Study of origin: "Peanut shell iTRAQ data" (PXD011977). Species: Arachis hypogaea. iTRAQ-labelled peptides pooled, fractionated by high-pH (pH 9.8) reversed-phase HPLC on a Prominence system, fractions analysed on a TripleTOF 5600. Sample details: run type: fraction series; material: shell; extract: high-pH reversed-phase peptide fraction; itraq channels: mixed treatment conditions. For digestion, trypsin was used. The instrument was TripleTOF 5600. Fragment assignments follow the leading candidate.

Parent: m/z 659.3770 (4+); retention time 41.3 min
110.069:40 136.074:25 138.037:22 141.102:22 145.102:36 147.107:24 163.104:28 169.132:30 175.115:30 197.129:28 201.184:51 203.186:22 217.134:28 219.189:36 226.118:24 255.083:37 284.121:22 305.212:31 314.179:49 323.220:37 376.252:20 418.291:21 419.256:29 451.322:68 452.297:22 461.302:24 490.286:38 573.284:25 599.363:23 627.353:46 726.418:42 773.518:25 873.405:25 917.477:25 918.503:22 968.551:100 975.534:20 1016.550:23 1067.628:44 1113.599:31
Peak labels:
917.477,y8+
1016.550,y9+ +V
1113.599,y10+ +P
376.252,b1+ +(+304.21)-A
490.286,b3+ +GG
627.353,b4+ +H
314.179,b4++
726.418,b5+ +V
968.551,b7+ +IE
1067.628,b8+ +V
599.363,a4+
110.069,immonium H
305.212,tag ion
Leading candidate: (+304.21)-AGGHVIEVPLPFPVASNEEIVR
Match probability: 90%
Other candidates: none close
Modifications: an iTRAQ 8-plex tag on the N-terminus
Calculated monoisotopic mass: 2633.4484 Da
Precursor mass error: +11.6 ppm
Share of listed intensity explained: 40%
Bond coverage: 9 of 21
Neutral mass: 2633.479 Da
Order taken from the database: I6-E7, P9-F12, A15-R22